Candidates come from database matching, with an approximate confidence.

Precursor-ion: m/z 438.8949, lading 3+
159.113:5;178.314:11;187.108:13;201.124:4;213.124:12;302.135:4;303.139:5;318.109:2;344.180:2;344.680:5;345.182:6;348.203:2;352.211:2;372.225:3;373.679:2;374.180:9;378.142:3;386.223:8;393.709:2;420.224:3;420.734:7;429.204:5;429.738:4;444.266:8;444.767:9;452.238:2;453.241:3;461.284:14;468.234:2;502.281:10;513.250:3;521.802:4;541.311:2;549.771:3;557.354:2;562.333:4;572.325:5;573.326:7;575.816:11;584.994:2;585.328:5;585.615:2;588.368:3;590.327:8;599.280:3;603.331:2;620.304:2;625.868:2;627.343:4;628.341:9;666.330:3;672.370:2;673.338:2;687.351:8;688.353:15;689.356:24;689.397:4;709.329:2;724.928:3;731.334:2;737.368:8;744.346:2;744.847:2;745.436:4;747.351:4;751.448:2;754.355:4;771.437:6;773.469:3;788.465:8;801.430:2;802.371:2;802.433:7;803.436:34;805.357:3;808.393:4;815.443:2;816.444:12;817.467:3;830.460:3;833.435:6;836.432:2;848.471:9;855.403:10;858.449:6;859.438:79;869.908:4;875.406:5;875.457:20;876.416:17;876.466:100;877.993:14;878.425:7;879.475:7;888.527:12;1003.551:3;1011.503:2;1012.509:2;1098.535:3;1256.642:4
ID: ISSRTTPKDFY - 90%
Modifications: none
Formula: C59H91N15O19
Monoisotopic mass: 1313.6616 Da
Bonds covered: 7 of 10
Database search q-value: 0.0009
Protein's organism: Homo sapiens
Observed mass: 1313.663 Da
Residues the ladder does not order: I1-S2, T6-K8
Ions assigned:
754.355: z6
855.403: z7 +T
1011.503: z8 +R
1098.535: z9 +S
549.771: z9^2
201.124: b2 +IS
461.284: c4
562.333: c5 +T
888.527: c8 +TPK
444.767: c8^2
1003.551: c9 +D
502.281: c9^2
575.816: c10^2 +F
1012.509: z8+H
628.341: b6-H2O

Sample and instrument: Species: Homo sapiens. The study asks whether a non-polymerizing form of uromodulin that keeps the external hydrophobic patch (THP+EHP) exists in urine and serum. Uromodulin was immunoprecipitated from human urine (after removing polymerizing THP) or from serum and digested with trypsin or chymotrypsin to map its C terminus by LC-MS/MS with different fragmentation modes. Sample conditions: method: Orbitrap Fusion Lumos, chymotrypsin digest, EThcD. The digestion used chymotrypsin. Ion dissociation was performed by EThcD.